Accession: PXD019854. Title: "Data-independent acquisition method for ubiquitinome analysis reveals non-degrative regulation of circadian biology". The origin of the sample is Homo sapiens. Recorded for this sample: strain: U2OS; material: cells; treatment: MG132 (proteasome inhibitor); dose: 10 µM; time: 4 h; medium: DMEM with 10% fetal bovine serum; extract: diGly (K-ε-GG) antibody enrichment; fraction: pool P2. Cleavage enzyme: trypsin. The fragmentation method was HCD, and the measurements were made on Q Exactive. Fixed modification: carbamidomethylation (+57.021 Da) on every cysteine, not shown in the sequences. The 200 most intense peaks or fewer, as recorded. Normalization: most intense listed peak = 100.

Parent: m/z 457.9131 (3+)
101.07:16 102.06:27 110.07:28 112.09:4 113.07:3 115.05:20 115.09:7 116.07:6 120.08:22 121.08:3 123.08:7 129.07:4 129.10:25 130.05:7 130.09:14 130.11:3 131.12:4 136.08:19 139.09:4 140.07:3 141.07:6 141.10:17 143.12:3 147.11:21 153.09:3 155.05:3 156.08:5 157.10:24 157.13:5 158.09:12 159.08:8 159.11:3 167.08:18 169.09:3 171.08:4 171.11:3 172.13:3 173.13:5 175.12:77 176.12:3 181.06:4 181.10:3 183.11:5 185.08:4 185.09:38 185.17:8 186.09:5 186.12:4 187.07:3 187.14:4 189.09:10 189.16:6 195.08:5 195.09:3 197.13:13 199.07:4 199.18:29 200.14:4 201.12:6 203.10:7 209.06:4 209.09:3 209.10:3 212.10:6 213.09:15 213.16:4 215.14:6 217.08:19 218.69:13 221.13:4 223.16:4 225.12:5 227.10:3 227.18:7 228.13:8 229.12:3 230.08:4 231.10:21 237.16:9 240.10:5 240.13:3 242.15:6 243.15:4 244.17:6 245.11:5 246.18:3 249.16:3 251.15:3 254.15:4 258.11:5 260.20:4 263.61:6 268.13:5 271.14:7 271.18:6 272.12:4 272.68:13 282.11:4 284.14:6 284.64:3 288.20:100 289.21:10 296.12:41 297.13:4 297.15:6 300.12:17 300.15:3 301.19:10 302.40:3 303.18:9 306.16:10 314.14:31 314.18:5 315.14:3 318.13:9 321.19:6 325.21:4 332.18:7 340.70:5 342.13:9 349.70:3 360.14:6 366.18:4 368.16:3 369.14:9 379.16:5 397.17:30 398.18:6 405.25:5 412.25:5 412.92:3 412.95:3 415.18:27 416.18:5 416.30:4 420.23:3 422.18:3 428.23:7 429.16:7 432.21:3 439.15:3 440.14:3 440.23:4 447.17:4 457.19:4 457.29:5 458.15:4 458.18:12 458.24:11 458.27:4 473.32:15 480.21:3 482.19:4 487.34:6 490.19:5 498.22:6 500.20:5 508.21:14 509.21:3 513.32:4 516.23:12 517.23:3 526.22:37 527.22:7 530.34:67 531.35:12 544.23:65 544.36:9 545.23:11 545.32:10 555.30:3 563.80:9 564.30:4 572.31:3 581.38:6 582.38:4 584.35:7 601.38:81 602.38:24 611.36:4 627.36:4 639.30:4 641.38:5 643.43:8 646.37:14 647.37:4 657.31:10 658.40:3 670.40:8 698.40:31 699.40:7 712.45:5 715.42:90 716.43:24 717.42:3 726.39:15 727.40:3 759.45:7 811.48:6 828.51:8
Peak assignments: 175.12: y1+ +R | 288.20: y2+ +L | 530.34: y3+ +K(+114.04) | 601.38: y4+ +A | 301.19: y4++ | 715.42: y5+ +N | 828.51: y6+ +I | 185.09: b2+ +PS | 314.14: b3+ +E | 415.18: b4+ +T | 544.23: b5+ +E | 657.31: b6+ +I | 158.09: y1-NH3+ | 271.18: y2-NH3+ | 513.32: y3-NH3+ | 584.35: y4-NH3+ | 698.40: y5-NH3+ | 349.70: y5-NH3++ | 811.48: y6-NH3+ | 167.08: b2-H2O+ | 296.12: b3-H2O+ | 397.17: b4-H2O+ | 526.22: b5-H2O+ | 639.30: b6-H2O+ | 157.10: a2+ | 516.23: a5+ | 186.09: internal NA | 189.09: internal SE-CO | 199.07: internal SE-H2O | 200.14: internal IN-CO | 203.10: internal ET-CO | 213.09: internal ET-H2O | 217.08: internal SE | 228.13: internal IN | 231.10: internal ET | 300.12: internal SET-H2O | 314.18: internal AK(+114.04) | 318.13: internal SET | 342.13: internal ETE-H2O | 360.14: internal ETE | 428.23: internal NAK(+114.04) | 447.17: internal SETE | 102.06: imm. E | 112.09: imm. R-NH3 | 176.12: y1+ isotope | 289.21: y2+ isotope | 297.13: b3-H2O+ isotope | 315.14: b3+ isotope | 398.18: b4-H2O+ isotope | 416.18: b4+ isotope | 517.23: a5+ isotope | 527.22: b5-H2O+ isotope | 531.35: y3+ isotope | 545.23: b5+ isotope | 602.38: y4+ isotope | 699.40: y5-NH3+ isotope | 716.43: y5+ isotope
Potential peptides:
* PSETEINAK(+114.04)LR, 0.99
PTMs: a diglycine remnant of ubiquitin on K9; Molecular formula: C57H98N18O21; Calculated mass: 1370.7154 Da; Intensity explained: 55%; Bond coverage: 9 of 10; Protein: Intermembrane lipid transfer protein VPS13A (VPS13A, Q96RL7); Location: 1088-1098; Taxon: Homo sapiens